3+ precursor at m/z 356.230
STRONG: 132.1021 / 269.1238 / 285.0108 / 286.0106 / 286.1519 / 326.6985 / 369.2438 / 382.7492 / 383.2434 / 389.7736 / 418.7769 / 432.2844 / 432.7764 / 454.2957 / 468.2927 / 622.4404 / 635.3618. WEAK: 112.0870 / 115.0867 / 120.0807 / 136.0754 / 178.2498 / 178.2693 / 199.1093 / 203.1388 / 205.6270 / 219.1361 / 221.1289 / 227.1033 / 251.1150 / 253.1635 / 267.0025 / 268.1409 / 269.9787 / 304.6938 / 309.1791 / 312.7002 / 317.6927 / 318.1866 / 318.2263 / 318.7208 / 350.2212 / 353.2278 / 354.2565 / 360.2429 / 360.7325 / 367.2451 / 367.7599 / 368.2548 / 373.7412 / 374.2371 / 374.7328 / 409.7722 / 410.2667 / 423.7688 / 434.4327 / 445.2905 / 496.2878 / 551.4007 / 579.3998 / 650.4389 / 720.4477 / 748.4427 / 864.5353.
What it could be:
- ERPIRIVAL (very strong)
PTMs: none; Theoretical neutral mass: 1065.6659 Da; Cleavages seen: 6 of 8; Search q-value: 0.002; Organism: Homo sapiens; Neutral mass: 1065.668 Da; Stretches of unproven order: E1-R2, P3-I4
Annotated peaks: 132.1021 is y1, 203.1388 is y2, 286.1519 is b2, 496.2878 is b4, 326.6985 is b5^2, 383.2434 is b6^2, 864.5353 is b7, 432.7764 is b7^2, 468.2927 is b8^2, 382.7492 is y7-NH3^2, 268.1409 is b2-H2O, 269.1238 is b2-NH3, 635.3618 is b5-NH3, 317.6927 is b5-H2O^2, 318.1866 is b5-NH3^2, 748.4427 is b6-NH3, 374.2371 is b6-H2O^2, 374.7328 is b6-NH3^2, 423.7688 is b7-H2O^2, 350.2212 is p-H2O^3, 367.2451 is int(RPI), 579.3998 is int(PIRIV), 650.4389 is int(PIRIVA), 112.0870 is imm. R-NH3

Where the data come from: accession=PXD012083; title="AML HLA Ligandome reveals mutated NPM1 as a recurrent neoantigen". The sample was taken from Homo sapiens. Recorded for this sample: clinical group: acute myeloid leukemia; extract: HLA-bound peptides (immunoprecipitation). The workflow contained no protease digestion step. The method of fragmentation was HCD.